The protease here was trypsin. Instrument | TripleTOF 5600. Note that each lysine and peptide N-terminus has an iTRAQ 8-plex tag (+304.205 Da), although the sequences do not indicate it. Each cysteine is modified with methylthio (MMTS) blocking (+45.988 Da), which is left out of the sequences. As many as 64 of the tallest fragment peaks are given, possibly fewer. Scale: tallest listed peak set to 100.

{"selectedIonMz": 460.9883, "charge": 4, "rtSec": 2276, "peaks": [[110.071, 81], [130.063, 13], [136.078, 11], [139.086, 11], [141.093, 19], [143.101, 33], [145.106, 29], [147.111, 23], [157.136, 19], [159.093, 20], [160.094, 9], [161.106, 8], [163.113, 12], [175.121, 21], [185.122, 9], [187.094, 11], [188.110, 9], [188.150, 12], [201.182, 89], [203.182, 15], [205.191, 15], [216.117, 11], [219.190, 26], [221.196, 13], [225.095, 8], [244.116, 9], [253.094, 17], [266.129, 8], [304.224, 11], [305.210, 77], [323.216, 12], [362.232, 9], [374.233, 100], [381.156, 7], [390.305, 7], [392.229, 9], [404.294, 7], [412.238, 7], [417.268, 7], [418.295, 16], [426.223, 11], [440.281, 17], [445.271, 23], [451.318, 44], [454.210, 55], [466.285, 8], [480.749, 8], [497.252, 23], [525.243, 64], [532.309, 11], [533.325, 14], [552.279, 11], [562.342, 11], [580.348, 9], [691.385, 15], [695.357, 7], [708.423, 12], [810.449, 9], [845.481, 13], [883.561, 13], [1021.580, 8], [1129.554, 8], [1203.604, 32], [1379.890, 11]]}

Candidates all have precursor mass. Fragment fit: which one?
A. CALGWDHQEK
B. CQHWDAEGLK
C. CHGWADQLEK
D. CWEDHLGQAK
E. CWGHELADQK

A, namely CALGWDHQEK. Matching b and y ions: 8 for A, 2 for B, 2 for C, 2 for D and 2 for E.

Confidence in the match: high
Matched peaks:
451.318,y1
708.423,y3
845.481,y4
480.749,y5++
1203.604,y7
454.210,b1
525.243,b2
695.357,b4
562.342,y2-H2O
691.385,y3-NH3
1129.554,y6-NH3
497.252,a2
110.071,immonium H
159.093,immonium W
305.210,intact tag